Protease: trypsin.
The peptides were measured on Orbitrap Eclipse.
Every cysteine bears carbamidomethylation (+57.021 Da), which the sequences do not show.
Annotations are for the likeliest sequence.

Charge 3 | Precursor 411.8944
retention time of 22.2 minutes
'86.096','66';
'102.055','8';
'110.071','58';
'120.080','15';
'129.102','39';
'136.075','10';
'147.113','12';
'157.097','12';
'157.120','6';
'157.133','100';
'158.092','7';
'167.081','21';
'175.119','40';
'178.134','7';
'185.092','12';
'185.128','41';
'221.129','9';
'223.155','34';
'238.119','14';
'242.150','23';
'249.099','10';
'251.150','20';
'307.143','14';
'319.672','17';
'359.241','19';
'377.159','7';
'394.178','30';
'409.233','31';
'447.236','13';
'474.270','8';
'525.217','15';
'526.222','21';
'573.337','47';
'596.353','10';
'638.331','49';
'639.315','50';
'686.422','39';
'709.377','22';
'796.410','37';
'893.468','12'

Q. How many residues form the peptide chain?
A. Its length is 12 residues.

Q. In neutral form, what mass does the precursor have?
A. M = (m/z − 1.00728) × 3 = 1232.661 Da.

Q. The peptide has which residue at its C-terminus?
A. Arginine (R).

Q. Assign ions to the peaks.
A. y1 at 175.119, y5 at 638.331, y5++ at 319.672, y6 at 709.377, y7 at 796.410, y8 at 893.468, y8++ at 447.236, b2 at 185.128, b3 at 242.150, y1-NH3 at 158.092, a2 at 157.133, internal GV-CO at 129.102, internal GV at 157.097, internal PS-H2O at 167.081, internal PS at 185.092, immonium L/I at 86.096, immonium H at 110.071

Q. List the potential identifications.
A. ALGVPSAPQHTR
Conf.: very high
Probable co-eluting peptide: HLVDALR (2+), giving b2 at 251.150, y3 at 359.241, y4 at 474.270, y5 at 573.337, y6 at 686.422